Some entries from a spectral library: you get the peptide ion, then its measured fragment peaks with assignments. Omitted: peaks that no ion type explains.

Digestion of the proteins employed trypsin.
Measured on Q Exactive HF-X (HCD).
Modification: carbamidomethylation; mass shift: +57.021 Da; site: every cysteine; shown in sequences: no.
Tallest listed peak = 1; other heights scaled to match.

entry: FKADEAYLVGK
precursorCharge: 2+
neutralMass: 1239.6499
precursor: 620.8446
masses: [120.083, 129.104, 130.089, 136.078, 147.115, 186.126, 204.137, 259.148, 276.174, 303.207, 347.213, 416.290, 547.306, 650.392, 779.434, 825.394, 894.471, 938.466, 965.505]
heights: [0.31, 1.00, 0.06, 0.02, 0.12, 0.02, 0.10, 0.02, 0.25, 0.05, 0.02, 0.02, 0.07, 0.02, 0.01, 0.01, 0.04, 0.02, 0.16]
assignment: ["immonium F", "y1-H2O", "y1-NH3", "immonium Y", "y1", "y2-H2O", "y2", "b2-NH3", "b2", "y3", "b3", "y4", "y10^2", "y6", "y7", "b7", "y8", "b8", "y9"]
Conf.: very likely, 90%